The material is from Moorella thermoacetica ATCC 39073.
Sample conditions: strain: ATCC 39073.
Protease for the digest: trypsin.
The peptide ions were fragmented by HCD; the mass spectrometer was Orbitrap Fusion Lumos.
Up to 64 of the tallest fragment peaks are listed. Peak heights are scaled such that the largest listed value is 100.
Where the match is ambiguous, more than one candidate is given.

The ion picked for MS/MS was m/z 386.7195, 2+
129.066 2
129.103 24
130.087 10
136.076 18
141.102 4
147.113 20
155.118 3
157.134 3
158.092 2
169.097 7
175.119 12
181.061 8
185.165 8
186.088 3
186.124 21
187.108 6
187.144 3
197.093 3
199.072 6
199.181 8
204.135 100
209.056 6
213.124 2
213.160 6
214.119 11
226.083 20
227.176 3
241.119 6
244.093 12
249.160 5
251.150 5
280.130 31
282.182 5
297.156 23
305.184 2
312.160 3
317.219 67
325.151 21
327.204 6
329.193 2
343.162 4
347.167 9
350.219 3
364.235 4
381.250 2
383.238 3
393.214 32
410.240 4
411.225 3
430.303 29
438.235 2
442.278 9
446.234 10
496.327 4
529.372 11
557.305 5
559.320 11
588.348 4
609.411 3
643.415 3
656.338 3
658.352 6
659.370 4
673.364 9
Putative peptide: VNLVGDR
P(correct): 0.90
Could also be: none in contention
Mods: none | Elemental formula: C32H57N11O11 | Calculated mass: 771.4239 Da | Matched intensity: 14% | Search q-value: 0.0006 | Precursor neutral mass: 771.424 Da | Residues the ladder does not order: G5-D6
Fragment ions: y1 (175.119); y3 (347.167); y4 (446.234); y5 (559.320); y6 (673.364); b2 (214.119); b3 (327.204); y1-NH3 (158.092); y6-NH3 (656.338); b2-NH3 (197.093); a2 (186.124)